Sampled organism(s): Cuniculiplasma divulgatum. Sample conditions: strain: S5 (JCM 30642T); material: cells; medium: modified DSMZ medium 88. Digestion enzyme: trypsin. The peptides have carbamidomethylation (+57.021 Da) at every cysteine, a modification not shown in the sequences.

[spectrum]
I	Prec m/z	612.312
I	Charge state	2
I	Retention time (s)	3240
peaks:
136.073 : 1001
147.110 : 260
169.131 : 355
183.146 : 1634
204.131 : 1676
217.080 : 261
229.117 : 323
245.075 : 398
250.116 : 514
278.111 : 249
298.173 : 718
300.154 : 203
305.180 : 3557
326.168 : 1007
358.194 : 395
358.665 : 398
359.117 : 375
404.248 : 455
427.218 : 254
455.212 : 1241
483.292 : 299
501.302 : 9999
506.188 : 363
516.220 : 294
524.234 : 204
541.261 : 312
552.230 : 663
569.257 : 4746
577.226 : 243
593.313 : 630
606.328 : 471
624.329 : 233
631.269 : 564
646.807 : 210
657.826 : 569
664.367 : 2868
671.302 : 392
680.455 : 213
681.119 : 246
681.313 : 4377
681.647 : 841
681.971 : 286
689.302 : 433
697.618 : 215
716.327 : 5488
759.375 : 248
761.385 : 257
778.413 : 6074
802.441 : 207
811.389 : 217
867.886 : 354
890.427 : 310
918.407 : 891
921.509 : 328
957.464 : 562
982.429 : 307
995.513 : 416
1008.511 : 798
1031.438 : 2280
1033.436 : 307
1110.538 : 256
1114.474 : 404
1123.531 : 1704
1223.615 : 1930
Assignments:
147.11 y1
204.13 y2
811.39 y7
995.51 y9
1110.54 y10
229.12 b2
300.15 b3
1223.62 precursor
136.07 immonium Y
Sequences that fit:
#1 IDALDYSELGK - probable, 90%
Modified residues: none
Calculated monoisotopic mass: 1222.6081 Da
Share of listed intensity explained: 9%
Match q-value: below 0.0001